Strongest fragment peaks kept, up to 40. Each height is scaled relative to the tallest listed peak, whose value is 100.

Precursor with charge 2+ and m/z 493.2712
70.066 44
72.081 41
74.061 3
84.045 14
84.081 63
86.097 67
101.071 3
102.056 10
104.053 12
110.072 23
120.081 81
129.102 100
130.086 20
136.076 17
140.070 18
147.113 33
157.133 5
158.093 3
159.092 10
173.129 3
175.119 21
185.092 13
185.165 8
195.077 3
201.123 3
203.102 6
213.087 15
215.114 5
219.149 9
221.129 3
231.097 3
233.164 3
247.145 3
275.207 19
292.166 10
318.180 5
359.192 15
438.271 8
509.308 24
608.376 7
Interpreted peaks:
y1	147.113
y2	275.207
y3	438.271
y4	509.308
y5	608.376
b2	231.097
y1-H2O	129.102
y1-NH3	130.086
b2-H2O	213.087
a1	102.056
a2	203.102
int. FVA	318.180
imm(V)	72.081
imm(T)	74.061
imm(E-H2O)	84.045
imm(K-NH3)	84.081
imm(F)	120.081
imm(Y)	136.076
Peptide: ETFVAYKK
Probability: 0.99
Alternative assignments: none
Measured neutral mass: 984.528 Da
Order not shown by the fragments: E1-T2

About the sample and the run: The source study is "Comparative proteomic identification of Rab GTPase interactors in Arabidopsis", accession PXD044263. Species: Arabidopsis thaliana. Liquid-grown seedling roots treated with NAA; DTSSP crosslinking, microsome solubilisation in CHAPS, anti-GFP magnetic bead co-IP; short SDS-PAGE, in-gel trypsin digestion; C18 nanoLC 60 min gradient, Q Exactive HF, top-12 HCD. Sample details: strain: Col-0; material: roots; treatment: naphthyl acetic acid; dose: 5 µM; time: 3 days after treatment (17 days growth); medium: 0.3x Murashige and Skoog, 1% sucrose, liquid; extract: anti-GFP co-immunoprecipitation of crosslinked microsomes. Digestion: trypsin.